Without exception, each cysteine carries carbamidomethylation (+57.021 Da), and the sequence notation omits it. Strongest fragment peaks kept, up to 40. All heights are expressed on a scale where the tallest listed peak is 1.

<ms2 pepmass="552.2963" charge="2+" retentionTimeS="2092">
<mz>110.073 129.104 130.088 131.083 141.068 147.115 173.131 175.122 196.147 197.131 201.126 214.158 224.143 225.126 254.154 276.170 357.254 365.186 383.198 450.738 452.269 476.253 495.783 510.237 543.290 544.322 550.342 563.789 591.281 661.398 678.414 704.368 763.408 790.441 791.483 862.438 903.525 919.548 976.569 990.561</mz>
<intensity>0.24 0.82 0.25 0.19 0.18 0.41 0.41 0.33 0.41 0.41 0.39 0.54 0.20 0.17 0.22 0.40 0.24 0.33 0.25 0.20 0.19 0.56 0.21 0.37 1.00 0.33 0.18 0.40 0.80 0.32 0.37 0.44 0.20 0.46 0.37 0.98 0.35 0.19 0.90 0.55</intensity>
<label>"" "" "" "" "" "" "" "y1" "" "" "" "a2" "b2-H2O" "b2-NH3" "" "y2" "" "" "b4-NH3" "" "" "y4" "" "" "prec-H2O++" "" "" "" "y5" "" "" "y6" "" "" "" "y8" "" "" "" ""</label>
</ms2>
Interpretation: QLGTLDAETR 99%
Modified residues: none | Theoretical neutral mass: 1102.5619 Da | Precursor error: +14.7 ppm | Share of listed intensity explained: 36% | Bonds covered: 6 of 9 | Neutral mass: 1102.578 Da | Residues whose order the peaks leave open: Q1-L2, G3-T4, A7-E8
Likely co-fragmented peptide: ISIETDGLKK, charge 2, m/z 552.33; its peaks: 147.115 y1, 201.126 b2, 661.398 y6, 790.441 y7, 903.525 y8, 990.561 y9

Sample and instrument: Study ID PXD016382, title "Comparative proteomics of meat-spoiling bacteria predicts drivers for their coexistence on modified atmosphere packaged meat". Digest: trypsin. The instrument was Q Exactive HF-X, and the fragmentation method was HCD.